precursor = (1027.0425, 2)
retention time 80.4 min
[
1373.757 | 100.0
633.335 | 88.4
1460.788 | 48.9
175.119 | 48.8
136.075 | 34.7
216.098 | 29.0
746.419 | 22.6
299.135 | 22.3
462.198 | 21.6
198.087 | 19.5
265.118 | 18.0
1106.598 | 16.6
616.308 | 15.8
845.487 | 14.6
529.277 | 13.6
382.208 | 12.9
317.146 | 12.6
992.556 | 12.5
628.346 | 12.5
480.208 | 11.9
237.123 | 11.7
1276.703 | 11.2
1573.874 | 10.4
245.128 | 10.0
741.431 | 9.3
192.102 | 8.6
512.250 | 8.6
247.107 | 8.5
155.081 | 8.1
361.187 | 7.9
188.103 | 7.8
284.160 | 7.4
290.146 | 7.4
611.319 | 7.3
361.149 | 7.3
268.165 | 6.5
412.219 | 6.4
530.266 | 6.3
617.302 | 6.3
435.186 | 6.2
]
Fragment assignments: 1373.757 y12, 633.335 y5, 1460.788 y13, 175.119 y1, 136.075 Imm-Y, 216.098 internal TN, 746.419 y6, 299.135 internal TNT-H2O, 462.198 b4-H2O, 198.087 internal TN-H2O, 265.118 b2, 1106.598 y9, 616.308 y5-NH3, 845.487 y7, 529.277 internal PGLNF, 382.208 internal PGLN, 317.146 internal TNT, 992.556 y8, 628.346 internal PGLNFV, 480.208 b4, 237.123 a2, 1276.703 y11, 1573.874 y14, 245.128 internal PF, 247.107 b2-H2O, 155.081 internal PG, 361.187 internal NFV, 188.103 internal TN-CO, 290.146 y2, 361.149 b3-H2O, 268.165 internal PGL
Putative IDs:
1. YTNTLSPGLNFVIPFVDR (99%)
Elemental formula: C96H145N23O27
Matched intensity: 91%
Backbone bonds with an ion: 12 of 17
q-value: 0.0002
Protein match: Protein HflK (TDE_1332, Q73N24)
Neutral mass: 2052.070 Da
Order taken from the database: Y1-T2, N3-T4, G8-L9, P14-V16

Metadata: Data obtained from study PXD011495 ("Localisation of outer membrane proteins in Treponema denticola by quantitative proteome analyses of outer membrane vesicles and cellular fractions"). The sample derives from Treponema denticola ATCC 35405. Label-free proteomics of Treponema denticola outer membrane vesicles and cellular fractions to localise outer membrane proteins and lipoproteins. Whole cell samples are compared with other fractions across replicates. The sample: strain: ATCC 35405. Enzyme used for proteolysis: trypsin. The instrument was Q Exactive.